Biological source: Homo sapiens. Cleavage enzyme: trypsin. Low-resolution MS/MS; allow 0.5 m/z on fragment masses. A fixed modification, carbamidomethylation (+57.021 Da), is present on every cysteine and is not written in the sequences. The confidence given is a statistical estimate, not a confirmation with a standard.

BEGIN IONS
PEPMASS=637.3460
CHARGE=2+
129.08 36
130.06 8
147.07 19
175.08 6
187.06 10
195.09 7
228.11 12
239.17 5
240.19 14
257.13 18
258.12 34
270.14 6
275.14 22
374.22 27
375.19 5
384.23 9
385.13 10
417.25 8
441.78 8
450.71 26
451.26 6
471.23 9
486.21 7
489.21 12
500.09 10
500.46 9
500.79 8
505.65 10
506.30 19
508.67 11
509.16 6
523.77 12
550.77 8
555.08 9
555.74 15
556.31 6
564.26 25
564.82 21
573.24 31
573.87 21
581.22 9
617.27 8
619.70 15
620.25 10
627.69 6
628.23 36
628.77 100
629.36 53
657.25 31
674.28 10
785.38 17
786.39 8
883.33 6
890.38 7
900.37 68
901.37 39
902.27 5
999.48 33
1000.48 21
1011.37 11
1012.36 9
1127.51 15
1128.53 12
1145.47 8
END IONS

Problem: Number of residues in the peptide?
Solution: 11 residues in total.

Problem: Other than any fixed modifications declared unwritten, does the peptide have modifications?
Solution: Nope.

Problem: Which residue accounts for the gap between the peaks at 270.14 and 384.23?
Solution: Subtraction gives 114.09, which matches the residue mass of asparagine (N) (114.04).

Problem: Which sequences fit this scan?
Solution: RLNSGEKDVQK
Match confidence: confident

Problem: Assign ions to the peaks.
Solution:
* 129.08 = a1
* 147.07 = y1
* 257.13 = y2-H2O
* 258.12 = y2-NH3
* 270.14 = b2
* 275.14 = y2
* 374.22 = y3
* 375.19 = y3 13C
* 384.23 = b3
* 450.71 = b8++
* 471.23 = b4
* 489.21 = y4
* 500.46 = b9++
* 564.26 = b10++
* 617.27 = y5
* 628.77 = parent-H2O++
* 657.25 = b6
* 785.38 = b7
* 883.33 = b8-NH3
* 890.38 = y8
* 900.37 = b8
* 901.37 = b8 13C
* 999.48 = b9
* 1000.48 = b9 13C
* 1127.51 = b10
* 1128.53 = b10 13C

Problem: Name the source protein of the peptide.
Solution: Semenogelin-2 (SEMG2, Q02383), residues 417 to 427.